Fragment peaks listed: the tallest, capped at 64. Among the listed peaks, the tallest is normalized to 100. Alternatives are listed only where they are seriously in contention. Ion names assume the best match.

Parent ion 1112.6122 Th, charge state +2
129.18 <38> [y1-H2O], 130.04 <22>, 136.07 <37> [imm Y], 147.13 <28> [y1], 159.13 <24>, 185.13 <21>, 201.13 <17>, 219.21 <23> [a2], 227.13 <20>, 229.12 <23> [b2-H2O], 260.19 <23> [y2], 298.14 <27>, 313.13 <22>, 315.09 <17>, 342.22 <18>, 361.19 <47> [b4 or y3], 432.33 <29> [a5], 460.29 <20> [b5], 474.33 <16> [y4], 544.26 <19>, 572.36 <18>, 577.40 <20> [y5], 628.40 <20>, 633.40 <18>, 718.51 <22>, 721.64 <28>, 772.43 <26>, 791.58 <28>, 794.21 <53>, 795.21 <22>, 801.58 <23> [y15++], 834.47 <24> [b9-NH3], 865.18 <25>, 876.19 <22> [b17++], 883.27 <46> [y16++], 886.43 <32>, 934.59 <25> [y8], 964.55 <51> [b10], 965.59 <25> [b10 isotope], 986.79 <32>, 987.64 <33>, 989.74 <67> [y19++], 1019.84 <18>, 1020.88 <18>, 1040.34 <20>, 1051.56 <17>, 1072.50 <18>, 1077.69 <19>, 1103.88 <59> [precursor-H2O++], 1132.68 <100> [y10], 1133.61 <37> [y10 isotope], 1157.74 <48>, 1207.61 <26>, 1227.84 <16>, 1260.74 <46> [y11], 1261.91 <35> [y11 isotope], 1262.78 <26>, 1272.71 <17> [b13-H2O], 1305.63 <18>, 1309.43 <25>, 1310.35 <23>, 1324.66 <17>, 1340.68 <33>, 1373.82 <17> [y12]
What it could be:
* FVGGVYGGNIKPTPFLCLTLK (very strong, 99%)
Modifications: none | Formula: C106H166N24O26S | Precursor error: -1.2 ppm | Explained intensity: 50% | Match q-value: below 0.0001 | Taxon: Mus musculus | Observed mass: 2223.210 Da | Order not fixed by the main ion series: F1-V2, G3-V5, G7-N9, P12-T13, P14-L16, L18-T19

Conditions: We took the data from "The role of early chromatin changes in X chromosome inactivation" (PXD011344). Species: Mus musculus. Experimental condition: strain: TX1072 female embryonic stem cell line or derived clone; material: embryonic stem cell nuclear extract; extract: anti-FLAG immunoprecipitation, on-bead digest. The proteins had been digested by trypsin. Instrument = Orbitrap Fusion; fragmentation = HCD. MS2 resolution: low (0.5 m/z tolerance).